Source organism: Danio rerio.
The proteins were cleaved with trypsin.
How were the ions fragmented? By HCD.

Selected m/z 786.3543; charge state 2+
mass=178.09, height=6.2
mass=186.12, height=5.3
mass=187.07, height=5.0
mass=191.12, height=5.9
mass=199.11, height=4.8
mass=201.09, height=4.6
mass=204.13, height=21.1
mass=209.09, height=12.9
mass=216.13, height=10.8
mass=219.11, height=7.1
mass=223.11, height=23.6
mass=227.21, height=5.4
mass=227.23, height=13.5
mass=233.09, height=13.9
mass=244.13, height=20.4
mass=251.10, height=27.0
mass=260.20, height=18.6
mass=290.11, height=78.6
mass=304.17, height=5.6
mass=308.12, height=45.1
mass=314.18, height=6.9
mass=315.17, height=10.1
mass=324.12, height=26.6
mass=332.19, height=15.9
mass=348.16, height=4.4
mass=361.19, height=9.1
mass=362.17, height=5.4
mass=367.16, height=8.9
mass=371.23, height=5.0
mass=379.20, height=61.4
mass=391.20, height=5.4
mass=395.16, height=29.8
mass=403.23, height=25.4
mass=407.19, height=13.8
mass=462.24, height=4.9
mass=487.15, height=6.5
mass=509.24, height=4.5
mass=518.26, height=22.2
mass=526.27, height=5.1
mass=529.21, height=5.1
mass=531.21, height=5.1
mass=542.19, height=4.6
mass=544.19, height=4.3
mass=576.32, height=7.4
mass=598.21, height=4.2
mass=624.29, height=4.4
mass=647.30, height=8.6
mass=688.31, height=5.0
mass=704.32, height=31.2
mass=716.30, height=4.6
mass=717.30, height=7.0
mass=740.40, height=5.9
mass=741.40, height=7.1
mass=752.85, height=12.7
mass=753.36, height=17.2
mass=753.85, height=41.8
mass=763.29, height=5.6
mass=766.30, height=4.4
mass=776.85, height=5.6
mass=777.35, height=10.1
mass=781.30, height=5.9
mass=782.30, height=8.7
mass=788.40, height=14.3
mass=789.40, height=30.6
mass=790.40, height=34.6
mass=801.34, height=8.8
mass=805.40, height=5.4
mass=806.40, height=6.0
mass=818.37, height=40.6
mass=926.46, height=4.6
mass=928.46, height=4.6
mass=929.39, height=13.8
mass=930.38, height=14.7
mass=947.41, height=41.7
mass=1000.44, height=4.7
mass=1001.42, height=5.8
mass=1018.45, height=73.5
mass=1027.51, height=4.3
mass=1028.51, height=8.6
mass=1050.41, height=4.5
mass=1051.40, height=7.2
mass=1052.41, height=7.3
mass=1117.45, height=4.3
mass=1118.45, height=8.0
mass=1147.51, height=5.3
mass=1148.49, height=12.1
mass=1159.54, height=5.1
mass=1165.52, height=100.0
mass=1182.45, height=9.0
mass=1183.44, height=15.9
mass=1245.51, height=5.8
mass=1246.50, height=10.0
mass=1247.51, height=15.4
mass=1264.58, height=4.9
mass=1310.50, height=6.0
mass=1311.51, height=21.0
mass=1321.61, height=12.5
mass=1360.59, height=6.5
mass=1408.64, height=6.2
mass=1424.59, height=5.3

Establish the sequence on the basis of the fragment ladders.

For the precursor at m/z 786.3543 in charge state 2+, the neutral mass is 1570.694 Da.

y series from the C-terminal end, starting value H2O + H+ (19.018):
y2 204.13: +185.11 = perhaps G + K (order unknown)
y3 332.19: +128.06 = Q
y4 403.23: +71.04 = A
y5 518.26: +115.03 = D
y6 647.30: +129.04 = E
y7 704.32: +57.02 = G
y8 818.37: +114.05 = N
y9 947.41: +129.04 = E
y10 1018.45: +71.04 = A
y11 1165.52: +147.07 = F
y12 1264.58: +99.06 = V
y13 1321.61: +57.03 = G
y14 1408.64: +87.03 = S
From the last y ion to the intact peptide (MH+): 163.06 = Y

The b series goes from the N-terminus, and its starting value is a proton (1.007):
b2 251.10: +250.09 = perhaps C + F, or S + Y (order unknown)
b3 308.12: +57.02 = G
b4 407.19: +99.07 = V

These steps get as far as YSGVFAENGEDAQ<185.11>, leaving the gaps open.

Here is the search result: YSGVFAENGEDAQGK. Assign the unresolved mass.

Gap 185.11 -> GK (185.116)
The peptide's calculated mass is 1570.690 Da.

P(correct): 99%
Fragment ions: 204.13 -> y2 | 332.19 -> y3 | 403.23 -> y4 | 518.26 -> y5 | 647.30 -> y6 | 704.32 -> y7 | 818.37 -> y8 | 947.41 -> y9 | 1018.45 -> y10 | 1165.52 -> y11 | 1264.58 -> y12 | 1321.61 -> y13 | 1408.64 -> y14 | 251.10 -> b2 | 308.12 -> b3 | 407.19 -> b4 | 186.12 -> y2-H2O | 314.18 -> y3-H2O | 315.17 -> y3-NH3 | 801.34 -> y8-NH3 | 929.39 -> y9-H2O | 930.38 -> y9-NH3 | 1000.44 -> y10-H2O | 1001.42 -> y10-NH3 | 1147.51 -> y11-H2O | 1148.49 -> y11-NH3 | 233.09 -> b2-H2O | 290.11 -> b3-H2O | 223.11 -> a2 | 379.20 -> a4 | 777.35 -> precursor-H2O^2+ | 187.07 -> GE internal | 191.12 -> FA-CO internal | 201.09 -> AE internal | 219.11 -> FA internal | 244.13 -> SGV internal | 304.17 -> GVF internal | 348.16 -> FAE internal | 391.20 -> SGVF internal